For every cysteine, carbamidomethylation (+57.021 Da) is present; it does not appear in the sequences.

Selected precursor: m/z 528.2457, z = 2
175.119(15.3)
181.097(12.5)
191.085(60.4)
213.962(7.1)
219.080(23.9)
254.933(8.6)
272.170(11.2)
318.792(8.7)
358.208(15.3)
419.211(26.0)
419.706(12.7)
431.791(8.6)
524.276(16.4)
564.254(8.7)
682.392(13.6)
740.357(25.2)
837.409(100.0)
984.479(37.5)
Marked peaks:
- y1+ +R, 175.119
- y6+, 740.357
- y7+ +P, 837.409
- y7++, 419.211
- b2+ +M[Oxidation]A, 219.080
- a2+, 191.085
Candidate: M[Oxidation]APSESYVR
Match confidence: 99%
Formula: C44H70N12O16S | Monoisotopic mass: 1054.4753 Da | Explained intensity: 61% | Bond coverage: 3 of 8 | Protein's organism: Aquifex aeolicus | Precursor neutral mass: 1054.477 Da

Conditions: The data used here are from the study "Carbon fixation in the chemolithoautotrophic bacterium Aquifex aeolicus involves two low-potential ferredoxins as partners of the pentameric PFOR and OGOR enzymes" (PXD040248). Sample from Aquifex aeolicus. Recorded for this sample: strain: VF5; material: cells; medium: SME mineral medium with H2/CO2 and thiosulfate; time: late exponential phase; extract: soluble fraction. The proteins had been digested by trypsin. Spectra were acquired by HCD fragmentation; the instrument was Q Exactive.